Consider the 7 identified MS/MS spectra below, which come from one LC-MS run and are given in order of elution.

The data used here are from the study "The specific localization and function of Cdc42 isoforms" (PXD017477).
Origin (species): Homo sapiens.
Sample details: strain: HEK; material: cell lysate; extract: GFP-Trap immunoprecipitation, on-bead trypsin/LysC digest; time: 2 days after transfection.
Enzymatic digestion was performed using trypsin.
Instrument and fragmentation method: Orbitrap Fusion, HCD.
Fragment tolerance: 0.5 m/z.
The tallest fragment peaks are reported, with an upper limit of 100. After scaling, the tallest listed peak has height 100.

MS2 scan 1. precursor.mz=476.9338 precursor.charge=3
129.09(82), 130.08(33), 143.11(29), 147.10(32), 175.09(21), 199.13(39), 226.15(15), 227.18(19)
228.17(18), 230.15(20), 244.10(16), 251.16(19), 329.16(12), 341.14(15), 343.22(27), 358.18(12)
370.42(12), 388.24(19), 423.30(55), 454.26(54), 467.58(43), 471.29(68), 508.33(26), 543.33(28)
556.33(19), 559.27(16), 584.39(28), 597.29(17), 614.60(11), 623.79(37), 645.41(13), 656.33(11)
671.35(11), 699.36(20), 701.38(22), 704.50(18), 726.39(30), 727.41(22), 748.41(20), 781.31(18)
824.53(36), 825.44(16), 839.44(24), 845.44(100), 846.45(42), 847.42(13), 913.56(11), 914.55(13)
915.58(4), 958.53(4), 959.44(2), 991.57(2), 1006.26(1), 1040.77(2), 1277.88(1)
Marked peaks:
| m/z | ion |
|---|---|
| 147.10 | y1 |
| 388.24 | y4 |
| 645.41 | y6 |
| 748.41 | y7 |
| 845.44 | y8 |
| 423.30 | y8++ |
| 958.53 | y9 |
| 244.10 | b2 |
| 358.18 | b3 |
| 584.39 | b5 |
| 129.09 | y1-H2O |
| 226.15 | b2-H2O |
| 454.26 | b4-NH3 |
| 556.33 | a5 |
| 227.18 | b2-NH3 or b4-H2O++ |
| 341.14 | b3-NH3 or b6++ |
| 846.45 | y8 iso1 |
| 959.44 | y9 iso1 |
Ranking:
1. KDNLIPCKEAGLK [90%]

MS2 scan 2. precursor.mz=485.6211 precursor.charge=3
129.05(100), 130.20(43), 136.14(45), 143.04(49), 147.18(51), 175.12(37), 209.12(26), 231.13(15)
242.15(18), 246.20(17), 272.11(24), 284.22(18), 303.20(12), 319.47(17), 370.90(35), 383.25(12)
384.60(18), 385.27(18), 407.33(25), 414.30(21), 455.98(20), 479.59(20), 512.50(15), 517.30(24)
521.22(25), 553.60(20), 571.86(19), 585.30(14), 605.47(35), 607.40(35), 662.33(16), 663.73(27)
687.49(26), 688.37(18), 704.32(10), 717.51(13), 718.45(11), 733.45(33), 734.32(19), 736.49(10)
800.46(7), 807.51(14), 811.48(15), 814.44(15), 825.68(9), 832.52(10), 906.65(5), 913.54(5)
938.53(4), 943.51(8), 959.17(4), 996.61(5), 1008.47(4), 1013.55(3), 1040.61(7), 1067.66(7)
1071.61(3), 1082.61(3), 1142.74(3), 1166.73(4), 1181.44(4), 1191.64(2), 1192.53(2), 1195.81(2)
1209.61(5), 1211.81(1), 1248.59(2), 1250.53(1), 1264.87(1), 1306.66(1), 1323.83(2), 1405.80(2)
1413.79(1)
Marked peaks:
| m/z | ion |
|---|---|
| 147.18 | y1 |
| 246.20 | y2 |
| 414.30 | y4 |
| 517.30 | y5 |
| 687.49 | y7 |
| 800.46 | y8 |
| 607.40 | y11++ |
| 663.73 | y12++ |
| 242.15 | b2 |
| 384.60 | b6++ |
| 825.68 | b7 |
| 938.53 | b8 |
| 521.22 | b9++ |
| 1209.61 | b11 |
| 605.47 | b11++ |
| 129.05 | y1-H2O |
| 1040.61 | y10-NH3 |
| 807.51 | b7-H2O |
| 512.50 | b9-H2O++ |
| 1191.64 | b11-H2O |
| 1192.53 | b11-H2O iso1 |
Ranking:
1. KLRQELGICPAVK [90%]

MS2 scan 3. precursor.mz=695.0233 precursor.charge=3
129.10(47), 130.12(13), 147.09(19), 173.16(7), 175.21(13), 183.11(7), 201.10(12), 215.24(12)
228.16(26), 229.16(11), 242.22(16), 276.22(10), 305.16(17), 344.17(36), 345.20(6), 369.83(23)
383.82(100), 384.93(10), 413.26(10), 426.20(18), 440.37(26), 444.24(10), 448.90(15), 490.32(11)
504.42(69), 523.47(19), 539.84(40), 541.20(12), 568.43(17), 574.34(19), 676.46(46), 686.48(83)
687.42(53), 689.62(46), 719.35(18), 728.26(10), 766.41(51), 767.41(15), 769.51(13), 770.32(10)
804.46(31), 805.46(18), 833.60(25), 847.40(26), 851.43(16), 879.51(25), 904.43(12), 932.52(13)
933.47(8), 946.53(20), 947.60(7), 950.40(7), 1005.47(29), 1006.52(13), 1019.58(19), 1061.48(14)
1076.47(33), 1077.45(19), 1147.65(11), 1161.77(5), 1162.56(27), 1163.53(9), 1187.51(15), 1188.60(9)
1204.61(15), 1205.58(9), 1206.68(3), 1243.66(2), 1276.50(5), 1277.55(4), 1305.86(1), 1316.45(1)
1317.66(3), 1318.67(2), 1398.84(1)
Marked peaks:
| m/z | ion |
|---|---|
| 147.09 | y1 |
| 305.16 | y3 |
| 1005.47 | y10 |
| 1076.47 | y11 |
| 1204.61 | y12 |
| 1317.66 | y13 |
| 728.26 | y14++ |
| 766.41 | b6 |
| 383.82 | b6++ |
| 879.51 | b7 |
| 440.37 | b7++ |
| 504.42 | b8++ |
| 539.84 | b9++ |
| 568.43 | b10++ |
| 769.51 | b14++ |
| 833.60 | b15++ |
| 129.10 | y1-H2O |
| 1187.51 | y12-NH3 |
| 767.41 | b6 iso1 |
| 1006.52 | y10 iso1 |
| 1077.45 | y11 iso1 |
| 1188.60 | y12-NH3 iso1 |
| 1205.58 | y12 iso1 |
| 1318.67 | y13 iso1 |
Ranking:
1. MREIVHIQAGQCGNQIGTK [90%]

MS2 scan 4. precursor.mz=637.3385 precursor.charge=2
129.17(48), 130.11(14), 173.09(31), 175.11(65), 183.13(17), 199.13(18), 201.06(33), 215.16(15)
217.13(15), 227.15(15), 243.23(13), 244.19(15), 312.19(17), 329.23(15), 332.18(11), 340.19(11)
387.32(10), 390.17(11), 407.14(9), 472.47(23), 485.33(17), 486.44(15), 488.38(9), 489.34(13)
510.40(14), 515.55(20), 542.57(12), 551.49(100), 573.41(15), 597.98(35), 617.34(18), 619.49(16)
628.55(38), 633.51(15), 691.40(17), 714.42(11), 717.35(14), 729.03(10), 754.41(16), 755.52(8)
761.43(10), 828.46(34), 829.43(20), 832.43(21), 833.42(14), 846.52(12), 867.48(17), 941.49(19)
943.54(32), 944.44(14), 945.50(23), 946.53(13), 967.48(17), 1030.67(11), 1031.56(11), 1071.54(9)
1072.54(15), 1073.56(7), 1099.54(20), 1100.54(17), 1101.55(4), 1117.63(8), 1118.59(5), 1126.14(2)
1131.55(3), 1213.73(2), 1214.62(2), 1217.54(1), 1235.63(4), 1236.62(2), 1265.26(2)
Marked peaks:
| m/z | ion |
|---|---|
| 175.11 | y1 |
| 407.14 | y3 |
| 761.43 | y6 |
| 832.43 | y7 |
| 945.50 | y8 |
| 551.49 | y9++ |
| 173.09 | b2 |
| 329.23 | b3 |
| 754.41 | b7 |
| 867.48 | b8 |
| 1099.54 | b10 |
| 390.17 | y3-NH3 |
| 312.19 | b3-NH3 |
| 1071.54 | a10 |
| 628.55 | parent-H2O++ |
| 755.52 | b7 iso1 |
| 833.42 | y7 iso1 |
| 946.53 | y8 iso1 |
| 1100.54 | b10 iso1 |
Ranking:
1. GDRIAQLICER [90%]

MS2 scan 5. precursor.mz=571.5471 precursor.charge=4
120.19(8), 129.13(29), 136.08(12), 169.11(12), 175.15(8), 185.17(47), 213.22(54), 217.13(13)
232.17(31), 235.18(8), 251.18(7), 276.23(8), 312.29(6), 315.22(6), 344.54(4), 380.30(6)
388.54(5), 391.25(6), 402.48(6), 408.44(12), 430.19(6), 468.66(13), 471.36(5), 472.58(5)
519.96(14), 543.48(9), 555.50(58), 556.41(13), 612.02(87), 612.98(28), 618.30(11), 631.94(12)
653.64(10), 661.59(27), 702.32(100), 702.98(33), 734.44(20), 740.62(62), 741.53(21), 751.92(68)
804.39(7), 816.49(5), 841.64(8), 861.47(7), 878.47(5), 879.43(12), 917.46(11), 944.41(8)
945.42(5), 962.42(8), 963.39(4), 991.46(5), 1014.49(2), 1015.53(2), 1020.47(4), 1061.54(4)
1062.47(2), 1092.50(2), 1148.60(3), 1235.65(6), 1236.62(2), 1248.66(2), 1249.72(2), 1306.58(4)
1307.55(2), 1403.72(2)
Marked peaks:
| m/z | ion |
|---|---|
| 175.15 | y1 |
| 232.17 | y2 |
| 519.96 | y9++ |
| 555.50 | y10++ |
| 612.02 | y11++ |
| 408.44 | y11+++ |
| 661.59 | y12++ |
| 740.62 | y14++ |
| 841.64 | y16++ |
| 631.94 | y18+++ |
| 276.23 | b2 |
| 391.25 | b3 |
| 804.39 | b7 |
| 861.47 | b8 |
| 962.42 | b9 |
| 1061.54 | b10 |
| 1020.47 | y9-H2O |
| 702.98 | y13-H2O++ |
| 471.36 | b4-NH3 |
| 944.41 | b9-H2O |
| 120.19 | immonium F |
| 963.39 | b9 iso1 |
| 1062.47 | b10 iso1 |
Ranking:
1. FKDPNCVGTVLASRPHTLDGR [90%]

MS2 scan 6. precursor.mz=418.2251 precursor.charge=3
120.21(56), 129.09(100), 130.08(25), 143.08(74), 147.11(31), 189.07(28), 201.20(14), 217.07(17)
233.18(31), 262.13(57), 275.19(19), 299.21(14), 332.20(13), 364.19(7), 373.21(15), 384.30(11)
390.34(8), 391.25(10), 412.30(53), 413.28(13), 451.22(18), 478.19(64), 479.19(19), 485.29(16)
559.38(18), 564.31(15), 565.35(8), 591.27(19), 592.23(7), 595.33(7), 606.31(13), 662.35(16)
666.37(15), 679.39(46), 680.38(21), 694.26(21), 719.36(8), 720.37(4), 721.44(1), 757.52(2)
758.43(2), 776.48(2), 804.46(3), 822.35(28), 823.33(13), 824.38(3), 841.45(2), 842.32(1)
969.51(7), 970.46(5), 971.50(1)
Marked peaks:
| m/z | ion |
|---|---|
| 147.11 | y1 |
| 262.13 | y2 |
| 391.25 | y3 |
| 478.19 | y4 |
| 591.27 | y5 |
| 694.26 | y6 |
| 841.45 | y7 |
| 299.21 | b3 |
| 412.30 | b4 |
| 559.38 | b5 |
| 662.35 | b6 |
| 129.09 | y1-H2O |
| 373.21 | y3-H2O |
| 757.52 | b7-H2O |
| 384.30 | a4 |
| 120.21 | immonium F |
| 413.28 | b4 iso1 |
| 479.19 | y4 iso1 |
| 592.23 | y5 iso1 |
| 842.32 | y7 iso1 |
Ranking:
1. KAVLFCLSEDK [90%]

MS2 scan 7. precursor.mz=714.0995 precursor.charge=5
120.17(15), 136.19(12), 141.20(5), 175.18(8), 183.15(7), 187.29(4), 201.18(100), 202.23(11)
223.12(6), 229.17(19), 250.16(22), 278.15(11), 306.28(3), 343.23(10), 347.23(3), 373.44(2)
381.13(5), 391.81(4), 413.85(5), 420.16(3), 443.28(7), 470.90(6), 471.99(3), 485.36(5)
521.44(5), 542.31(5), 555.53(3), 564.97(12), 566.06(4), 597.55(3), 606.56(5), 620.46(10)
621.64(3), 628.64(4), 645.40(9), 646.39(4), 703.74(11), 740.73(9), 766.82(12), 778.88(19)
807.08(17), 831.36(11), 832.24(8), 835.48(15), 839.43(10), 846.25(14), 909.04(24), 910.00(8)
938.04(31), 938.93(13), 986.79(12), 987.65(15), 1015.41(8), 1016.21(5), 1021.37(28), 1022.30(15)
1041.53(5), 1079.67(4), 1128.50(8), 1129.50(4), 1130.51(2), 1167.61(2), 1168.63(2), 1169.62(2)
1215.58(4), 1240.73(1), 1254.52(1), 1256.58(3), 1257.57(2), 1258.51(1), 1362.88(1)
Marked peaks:
| m/z | ion |
|---|---|
| 175.18 | y1 |
| 306.28 | y2 |
| 443.28 | y3 |
| 542.31 | y4 |
| 645.40 | y5 |
| 391.81 | y6++ |
| 839.43 | y7 |
| 470.90 | y8++ |
| 1041.53 | y9 |
| 521.44 | y9++ |
| 1128.50 | y10 |
| 564.97 | y10++ |
| 1256.58 | y11 |
| 1167.61 | y21++ |
| 778.88 | y21+++ |
| 846.25 | y23+++ |
| 909.04 | y25+++ |
| 938.04 | y26+++ |
| 229.17 | b2 |
| 343.23 | b3 |
| 1215.58 | b11-H2O |
| 201.18 | a2 |
| 1021.37 | y19++ or y28+++ |
| 120.17 | immonium F |
| 136.19 | immonium Y |
| 646.39 | y5 iso1 |
| 1129.50 | y10 iso1 |
| 1257.57 | y11 iso1 |
Ranking:
1. DLNYCFSGMSDHRYGDGGSTFQSTTGHCVHMR [90%]